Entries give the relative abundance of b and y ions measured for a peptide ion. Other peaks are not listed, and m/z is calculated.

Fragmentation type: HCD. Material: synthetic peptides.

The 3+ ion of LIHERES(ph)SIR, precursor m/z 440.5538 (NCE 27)
[175.119]=12.1 y1;
[227.175]=15.2 b2;
[288.203]=25.2 y2;
[325.193]=1.0 b5^2+;
[364.234]=8.1 b3;
[389.714]=2.0 b6^2+;
[414.192]=2.0 y6^2+;
[478.714]=14.1 y7^2+;
[547.243]=100.0 y8^2+;
[603.785]=19.2 y9^2+

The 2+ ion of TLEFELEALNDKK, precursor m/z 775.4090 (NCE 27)
[147.113]=13.6 y1;
[215.139]=100.0 b2;
[275.208]=31.8 y2;
[344.182]=63.6 b3;
[390.235]=9.1 y3;
[491.250]=13.6 b4;
[504.278]=27.3 y4;
[603.822]=27.3 y10^2+;
[617.362]=22.7 y5;
[620.293]=18.2 b5;
[668.343]=72.7 y11^2+;
[688.399]=45.5 y6;
[724.885]=18.2 y12^2+;
[733.377]=9.1 b6;
[817.441]=54.5 y7;
[862.419]=9.1 b7;
[930.525]=59.1 y8;
[933.456]=9.1 b8;
[1059.568]=50.0 y9;
[1206.636]=68.2 y10;
[1335.679]=54.5 y11

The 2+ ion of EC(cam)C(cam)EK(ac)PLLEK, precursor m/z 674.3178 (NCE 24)
[147.113]=10.0 y1;
[276.155]=19.0 y2;
[290.081]=23.0 b2;
[389.239]=18.0 y3;
[450.111]=3.0 b3;
[502.324]=3.0 y4;
[529.781]=28.0 y8^2+;
[579.154]=3.0 b4;
[599.376]=100.0 y5;
[609.797]=12.0 y9^2+;
[749.259]=6.0 b5;
[769.482]=27.0 y6;
[898.524]=21.0 y7;
[959.396]=2.0 b7;
[1058.555]=36.0 y8;
[1072.480]=3.0 b8;
[1201.523]=2.0 b9

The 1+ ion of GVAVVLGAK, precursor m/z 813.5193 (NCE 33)
[147.113]=12.0 y1;
[157.097]=8.0 b2;
[218.150]=7.0 y2;
[228.134]=66.0 b3;
[275.171]=39.0 y3;
[327.203]=100.0 b4;
[388.255]=66.0 y4;
[426.271]=36.0 b5;
[487.324]=38.0 y5;
[539.355]=6.0 b6;
[586.392]=13.0 y6;
[596.377]=8.0 b7;
[657.429]=13.0 y7;
[667.414]=5.0 b8

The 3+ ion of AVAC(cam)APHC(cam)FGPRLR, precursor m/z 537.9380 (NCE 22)
[171.113]=19.0 b2;
[242.150]=6.0 b3;
[402.181]=3.0 b4;
[453.242]=3.0 y7^2+;
[473.218]=4.0 b5;
[521.772]=2.0 y8^2+;
[570.298]=42.0 y9^2+;
[605.817]=24.0 y10^2+;
[685.832]=31.0 y11^2+;
[721.351]=100.0 y12^2+

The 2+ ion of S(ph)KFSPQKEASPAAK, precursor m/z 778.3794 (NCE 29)
[147.113]=19.0 y1;
[218.150]=20.0 y2;
[296.101]=17.0 b2;
[386.240]=43.0 y4;
[443.169]=19.0 b3;
[473.272]=20.0 y5;
[530.201]=11.0 b4;
[544.309]=14.0 y6;
[557.299]=24.0 y11^2+;
[630.833]=39.0 y12^2+;
[673.352]=21.0 y7;
[694.880]=22.0 y13^2+;
[705.327]=15.0 b13^2+;
[1012.450]=25.0 b8;
[1026.558]=83.0 y10;
[1113.590]=100.0 y11;
[1170.519]=11.0 b10;
[1260.658]=52.0 y12

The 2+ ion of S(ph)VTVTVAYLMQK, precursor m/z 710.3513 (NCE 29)
[147.113]=19.0 y1;
[267.074]=12.0 b2;
[275.171]=9.0 y2;
[368.122]=20.0 b3;
[406.212]=19.0 y3;
[519.296]=13.0 y4;
[682.359]=26.0 y5;
[753.396]=48.0 y6;
[852.465]=29.0 y7;
[953.512]=100.0 y8;
[1052.581]=21.0 y9;
[1153.629]=14.0 y10

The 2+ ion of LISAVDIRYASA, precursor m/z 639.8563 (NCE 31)
[177.087]=14.0 y2;
[227.175]=31.0 b2;
[314.207]=9.0 b3;
[385.245]=3.0 b4;
[484.313]=2.0 b5;
[567.289]=7.0 y5;
[680.373]=35.0 y6;
[795.400]=27.0 y7;
[868.525]=1.0 b8;
[894.468]=19.0 y8;
[965.505]=13.0 y9;
[1052.537]=100.0 y10;
[1102.625]=5.0 b10;
[1165.621]=3.0 y11

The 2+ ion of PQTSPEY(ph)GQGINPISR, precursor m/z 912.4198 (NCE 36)
[175.119]=14.0 y1;
[226.119]=100.0 b2;
[262.151]=20.0 y2;
[327.166]=36.0 b3;
[375.235]=3.0 y3;
[414.198]=15.0 b4;
[472.288]=71.0 y4;
[586.331]=40.0 y5;
[640.294]=1.0 b6;
[699.415]=9.0 y6;
[705.824]=30.0 y12^2+;
[749.340]=3.0 y13^2+;
[756.436]=38.0 y7;
[863.893]=1.0 y15^2+;
[883.323]=1.0 b7;
[884.495]=8.0 y8;
[940.345]=1.0 b8;
[941.516]=40.0 y9;
[1184.546]=22.0 y10;
[1313.589]=9.0 y11;
[1352.552]=1.0 b12;
[1410.641]=76.0 y12;
[1497.673]=20.0 y13;
[1562.689]=2.0 b14;
[1598.721]=19.0 y14

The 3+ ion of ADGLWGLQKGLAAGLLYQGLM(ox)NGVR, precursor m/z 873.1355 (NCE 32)
[175.119]=21.0 y1;
[187.071]=4.0 b2;
[244.093]=24.0 b3;
[274.187]=6.0 y2;
[331.209]=14.0 y3;
[357.177]=18.0 b4;
[445.252]=19.0 y4;
[445.729]=5.0 y8^2+;
[513.772]=3.0 b10^2+;
[527.261]=12.0 y9^2+;
[543.256]=18.0 b5;
[570.314]=5.0 b11^2+;
[592.287]=19.0 y5;
[600.278]=8.0 b6;
[605.833]=9.0 b12^2+;
[669.862]=27.0 b14^2+;
[705.371]=16.0 y6;
[713.362]=14.0 b7;
[726.404]=15.0 b15^2+;
[762.393]=100.0 y7;
[782.946]=3.0 b16^2+;
[841.420]=11.0 b8;
[864.478]=3.0 b17^2+;
[890.451]=62.0 y8;
[957.018]=3.0 b19^2+;
[969.515]=4.0 b9;
[1026.537]=8.0 b10;
[1038.075]=6.0 y20^2+;
[1053.515]=87.0 y9;
[1131.115]=5.0 y21^2+;
[1139.621]=20.0 b11;
[1166.599]=35.0 y10;
[1210.658]=12.0 b12;
[1273.681]=6.0 y24^2+;
[1279.683]=5.0 y11;
[1281.695]=6.0 b13;
[1336.704]=13.0 y12;
[1338.716]=21.0 b14;
[1407.741]=6.0 y13;
[1451.801]=14.0 b15;
[1478.778]=3.0 y14;
[1564.885]=7.0 b16;
[1648.884]=3.0 y16

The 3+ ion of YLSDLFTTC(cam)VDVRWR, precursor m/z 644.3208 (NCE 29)
[175.119]=2.0 y1;
[277.155]=13.0 b2;
[308.688]=3.0 y4^2+;
[361.198]=1.0 y2;
[364.187]=1.0 b3;
[479.214]=2.0 b4;
[546.274]=3.0 y8^2+;
[596.798]=10.0 y9^2+;
[616.368]=8.0 y4;
[670.332]=21.0 y10^2+;
[726.874]=17.0 y11^2+;
[784.388]=11.0 y12^2+;
[827.904]=100.0 y13^2+;
[884.446]=12.0 y14^2+